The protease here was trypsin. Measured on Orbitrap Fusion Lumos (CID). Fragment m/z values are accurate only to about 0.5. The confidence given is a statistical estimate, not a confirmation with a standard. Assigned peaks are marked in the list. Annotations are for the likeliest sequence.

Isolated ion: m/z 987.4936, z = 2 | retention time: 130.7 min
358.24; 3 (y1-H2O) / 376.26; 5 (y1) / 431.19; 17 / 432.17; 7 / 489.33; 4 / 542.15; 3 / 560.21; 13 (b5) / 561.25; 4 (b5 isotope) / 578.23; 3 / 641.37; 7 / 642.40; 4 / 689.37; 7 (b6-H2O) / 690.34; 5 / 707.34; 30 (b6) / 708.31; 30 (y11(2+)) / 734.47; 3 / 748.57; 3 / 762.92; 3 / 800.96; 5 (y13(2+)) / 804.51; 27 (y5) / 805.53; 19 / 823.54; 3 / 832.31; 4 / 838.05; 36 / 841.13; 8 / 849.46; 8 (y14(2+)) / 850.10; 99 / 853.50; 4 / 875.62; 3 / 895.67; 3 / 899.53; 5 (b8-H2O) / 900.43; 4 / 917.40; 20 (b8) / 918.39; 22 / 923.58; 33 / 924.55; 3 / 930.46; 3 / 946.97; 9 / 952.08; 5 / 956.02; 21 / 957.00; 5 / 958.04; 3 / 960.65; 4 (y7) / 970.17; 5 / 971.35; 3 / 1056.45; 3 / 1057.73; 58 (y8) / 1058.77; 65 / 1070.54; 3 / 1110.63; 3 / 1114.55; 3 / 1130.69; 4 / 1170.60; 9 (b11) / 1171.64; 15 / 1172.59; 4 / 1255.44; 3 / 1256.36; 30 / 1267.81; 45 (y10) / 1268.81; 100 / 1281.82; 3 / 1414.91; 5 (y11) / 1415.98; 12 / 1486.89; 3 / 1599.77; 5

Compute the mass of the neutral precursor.
Subtract 1.00728 from the m/z and multiply the result by 2: 1972.973 Da.

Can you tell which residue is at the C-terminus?
Lysine (K)

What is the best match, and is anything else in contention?
(+42.01)-SM(+15.99)PDAM(+15.99)PLPGVGEELK(+229.16)
Confidence: confident
Also possible: -